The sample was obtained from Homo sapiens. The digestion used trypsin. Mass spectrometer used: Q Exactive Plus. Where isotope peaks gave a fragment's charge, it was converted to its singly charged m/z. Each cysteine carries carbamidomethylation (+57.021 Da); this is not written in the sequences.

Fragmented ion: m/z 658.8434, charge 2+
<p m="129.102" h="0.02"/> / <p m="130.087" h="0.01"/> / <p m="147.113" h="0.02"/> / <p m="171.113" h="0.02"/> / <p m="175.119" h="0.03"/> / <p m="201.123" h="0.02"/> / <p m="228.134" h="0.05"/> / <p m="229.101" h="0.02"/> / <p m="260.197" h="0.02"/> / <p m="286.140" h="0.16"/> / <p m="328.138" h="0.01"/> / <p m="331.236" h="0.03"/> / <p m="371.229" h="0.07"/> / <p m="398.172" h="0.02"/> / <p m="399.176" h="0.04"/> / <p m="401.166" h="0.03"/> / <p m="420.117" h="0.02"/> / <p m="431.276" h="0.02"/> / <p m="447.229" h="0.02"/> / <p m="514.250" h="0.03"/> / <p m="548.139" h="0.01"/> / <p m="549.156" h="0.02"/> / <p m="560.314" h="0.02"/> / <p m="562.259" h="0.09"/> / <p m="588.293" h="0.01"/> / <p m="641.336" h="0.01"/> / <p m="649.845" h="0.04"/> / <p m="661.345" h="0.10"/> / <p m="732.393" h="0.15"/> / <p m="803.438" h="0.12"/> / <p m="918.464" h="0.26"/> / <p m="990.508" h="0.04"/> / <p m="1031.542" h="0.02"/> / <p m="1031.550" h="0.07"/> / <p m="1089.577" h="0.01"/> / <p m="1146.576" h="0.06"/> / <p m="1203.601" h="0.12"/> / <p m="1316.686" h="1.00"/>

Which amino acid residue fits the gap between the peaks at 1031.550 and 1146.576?
Observed 115.026, residue mass 115.027, matched to aspartate (D).

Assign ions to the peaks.
y1 at 175.119, y3 at 431.276, y4 at 560.314, y6 at 732.393, y7 at 803.438, y8 at 918.464, y9 at 1031.550, y10 at 1146.576, y11 at 1203.601, b2 at 171.113, b3 at 286.140, b5 at 514.250, parent-H2O++ at 649.845, parent at 1316.686, int GDID at 401.166

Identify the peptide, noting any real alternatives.
LGDIDAATEQKR
Estimated probability: 0.99

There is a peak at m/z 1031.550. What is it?
Peak m/z 1031.550 -> y9: the last 9 residues (IDAATEQKR), charge 1+.

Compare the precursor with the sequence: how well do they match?
We calculate m/z 658.8439, so the error is -0.7 ppm.

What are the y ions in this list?
y1, y3, y4, y6, y7, y8, y9, y10 and y11.